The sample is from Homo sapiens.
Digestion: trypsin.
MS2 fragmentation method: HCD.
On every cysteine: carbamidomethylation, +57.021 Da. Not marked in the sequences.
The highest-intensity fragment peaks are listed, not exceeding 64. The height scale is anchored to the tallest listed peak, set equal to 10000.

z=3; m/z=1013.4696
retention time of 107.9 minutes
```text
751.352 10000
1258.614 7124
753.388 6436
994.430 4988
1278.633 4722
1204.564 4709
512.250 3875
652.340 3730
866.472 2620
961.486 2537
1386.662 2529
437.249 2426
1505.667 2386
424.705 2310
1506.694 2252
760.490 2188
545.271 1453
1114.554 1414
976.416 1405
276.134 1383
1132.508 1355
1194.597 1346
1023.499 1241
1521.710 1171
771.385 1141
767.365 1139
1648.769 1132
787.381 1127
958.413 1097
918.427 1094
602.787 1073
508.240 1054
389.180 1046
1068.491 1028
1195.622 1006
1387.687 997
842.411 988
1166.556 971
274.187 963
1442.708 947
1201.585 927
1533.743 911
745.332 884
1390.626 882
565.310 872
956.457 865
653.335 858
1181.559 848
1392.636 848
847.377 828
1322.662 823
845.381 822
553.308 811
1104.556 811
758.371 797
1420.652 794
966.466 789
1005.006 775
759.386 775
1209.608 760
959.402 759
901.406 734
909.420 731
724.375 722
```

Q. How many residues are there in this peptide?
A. 27 residues long.

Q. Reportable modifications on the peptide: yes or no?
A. Yes, record oxidation on M20.

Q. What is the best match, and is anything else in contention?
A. PYQGVGSSSMPLWDFQGSTM(ox)LTSQYVR (prob. 99%)

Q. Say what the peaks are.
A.
274.187 → y2+
276.134 → FQ internal
389.180 → b3+
437.249 → y3+
512.250 → PLWD internal
545.271 → b5+
565.310 → y4+
652.340 → y5+
753.388 → y6+
758.371 → y13-H2O++
767.365 → y13++
787.381 → PLWDFQ internal
845.381 → b9-H2O+
866.472 → y7+
909.420 → y15-NH3++
976.416 → b10-H2O+
994.430 → b10+
1114.554 → y9+
1201.585 → y10+
1204.564 → b12+
1258.614 → y11+
1322.662 → y12-CH4SO+
1386.662 → y12+
1390.626 → b13+
1505.667 → b14+
1533.743 → y13+
1648.769 → y14+

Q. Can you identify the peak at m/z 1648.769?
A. The signal at m/z 1648.769 is annotated y14+: the last 14 residues (DFQGSTMLTSQYVR), charge 1+.

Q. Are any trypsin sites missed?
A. None.

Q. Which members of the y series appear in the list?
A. y2, y3, y4, y5, y6, y7, y9, y10, y11, y12, y13 and y14.